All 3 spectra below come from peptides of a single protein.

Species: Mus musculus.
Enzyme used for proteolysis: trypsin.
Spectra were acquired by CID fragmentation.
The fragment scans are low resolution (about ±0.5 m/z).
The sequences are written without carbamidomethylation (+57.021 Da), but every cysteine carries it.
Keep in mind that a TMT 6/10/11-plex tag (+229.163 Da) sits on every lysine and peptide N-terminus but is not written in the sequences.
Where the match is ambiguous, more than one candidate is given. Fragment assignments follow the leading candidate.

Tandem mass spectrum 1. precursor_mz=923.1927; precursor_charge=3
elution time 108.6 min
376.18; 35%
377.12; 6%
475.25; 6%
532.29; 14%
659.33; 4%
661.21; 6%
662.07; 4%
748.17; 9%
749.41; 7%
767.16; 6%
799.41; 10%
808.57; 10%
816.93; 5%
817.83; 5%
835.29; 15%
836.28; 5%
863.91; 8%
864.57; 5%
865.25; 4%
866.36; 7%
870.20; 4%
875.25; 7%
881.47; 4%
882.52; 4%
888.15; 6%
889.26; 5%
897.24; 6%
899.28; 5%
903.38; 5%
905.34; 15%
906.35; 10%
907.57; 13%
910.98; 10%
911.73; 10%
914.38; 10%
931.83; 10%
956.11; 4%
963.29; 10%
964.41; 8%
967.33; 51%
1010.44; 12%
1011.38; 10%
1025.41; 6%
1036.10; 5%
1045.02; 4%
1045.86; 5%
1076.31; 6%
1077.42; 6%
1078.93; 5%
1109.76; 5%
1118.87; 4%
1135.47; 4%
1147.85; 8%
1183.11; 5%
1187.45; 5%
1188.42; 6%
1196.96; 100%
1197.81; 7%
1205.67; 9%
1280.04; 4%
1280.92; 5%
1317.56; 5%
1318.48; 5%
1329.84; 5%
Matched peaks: y(1) = 376.18 | y(1) isotope = 377.12 | y(2) = 475.25 | y(3) = 532.29 | y(4) = 661.21 | y(5) = 748.17 | b(12)-H2O 2+ = 808.57 | y(6) = 835.29 | y(6) isotope = 836.28 | b(5) = 864.57 | b(14) 2+ = 931.83 | b(6) = 963.29 | b(6) isotope = 964.41 | b(15) 2+ = 967.33 | b(16) 2+ = 1010.44 | b(20) 2+ = 1196.96 | b(9) = 1317.56
Suggested sequence: VFQFLVLQLNTTDLASSEGVK
Match probability: 99%

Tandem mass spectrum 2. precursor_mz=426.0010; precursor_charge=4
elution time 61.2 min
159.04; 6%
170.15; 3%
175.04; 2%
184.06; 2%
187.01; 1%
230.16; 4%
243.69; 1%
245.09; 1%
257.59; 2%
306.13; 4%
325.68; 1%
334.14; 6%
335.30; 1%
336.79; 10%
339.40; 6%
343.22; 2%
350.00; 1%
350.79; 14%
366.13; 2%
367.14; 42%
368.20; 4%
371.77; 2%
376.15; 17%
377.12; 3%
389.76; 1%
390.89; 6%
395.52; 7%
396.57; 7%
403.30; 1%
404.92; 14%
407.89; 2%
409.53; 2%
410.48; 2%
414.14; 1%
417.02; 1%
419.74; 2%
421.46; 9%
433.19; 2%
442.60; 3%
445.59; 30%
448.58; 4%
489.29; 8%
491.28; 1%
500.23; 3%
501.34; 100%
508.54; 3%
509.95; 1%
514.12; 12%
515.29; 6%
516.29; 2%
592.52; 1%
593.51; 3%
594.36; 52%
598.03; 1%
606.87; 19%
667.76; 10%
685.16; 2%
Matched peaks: imm W = 159.04 | b(3) 2+ = 350.79 | b(1) = 367.14 | b(1) isotope = 368.20 | y(1) = 376.15 | y(1) isotope = 377.12 | b(7) 3+ = 404.92 | y(8) 3+ = 445.59 | y(2) = 489.29 | y(6) 2+ = 501.34 | b(2) = 514.12 | y(7) 2+ = 594.36 | b(7) 2+ = 606.87 | y(8) 2+ = 667.76
Suggested sequence: HFWCRPVIK
Match probability: 99%

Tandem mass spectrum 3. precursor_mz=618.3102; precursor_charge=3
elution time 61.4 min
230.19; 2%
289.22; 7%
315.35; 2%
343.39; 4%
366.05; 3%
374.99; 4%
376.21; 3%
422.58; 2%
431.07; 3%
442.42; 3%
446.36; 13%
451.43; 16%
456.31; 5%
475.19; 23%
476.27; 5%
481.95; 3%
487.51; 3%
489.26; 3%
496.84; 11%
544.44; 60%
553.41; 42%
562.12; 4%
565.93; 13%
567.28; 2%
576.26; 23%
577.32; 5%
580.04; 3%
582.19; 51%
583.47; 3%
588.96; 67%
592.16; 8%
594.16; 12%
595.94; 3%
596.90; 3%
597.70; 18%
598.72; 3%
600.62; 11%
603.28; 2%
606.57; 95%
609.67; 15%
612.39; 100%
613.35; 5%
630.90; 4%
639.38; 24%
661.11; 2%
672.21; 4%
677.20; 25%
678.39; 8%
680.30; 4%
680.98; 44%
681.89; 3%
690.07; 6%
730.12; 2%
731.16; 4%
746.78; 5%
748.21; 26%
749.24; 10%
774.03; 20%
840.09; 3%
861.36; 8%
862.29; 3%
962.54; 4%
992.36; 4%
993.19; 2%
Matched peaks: b(6) 2+ = 446.36 | y(3) = 475.19 | y(3) isotope = 476.27 | b(3) = 489.26 | b(7) 2+ = 496.84 | b(8)-H2O 2+ = 544.44 | b(8) 2+ = 553.41 | y(4) = 576.26 | y(4) isotope = 577.32 | b(9) 2+ = 588.96 | y(10)-H2O 2+ = 609.67 | prec-H2O 3+ = 612.39 | b(10) 2+ = 639.38 | y(5) = 677.20 | y(5) isotope = 678.39 | b(11)-H2O 2+ = 680.98 | y(6) = 748.21 | y(6) isotope = 749.24 | b(12)-H2O 2+ = 774.03 | y(7) = 861.36 | y(7) isotope = 862.29 | y(8) = 962.54 | b(7) = 992.36 | b(7) isotope = 993.19
Suggested sequence: TSAQNCTLATTWNR
Match probability: 99%

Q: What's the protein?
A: Large ribosomal subunit protein mL37 (Mrpl37, Q921S7).

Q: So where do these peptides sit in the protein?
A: TSAQNCTLATTWNR (202-215), VFQFLVLQLNTTDLASSEGVK (351-371), HFWCRPVIK (385-393).

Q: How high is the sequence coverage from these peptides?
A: Together they cover 44 out of 423 residues (10%).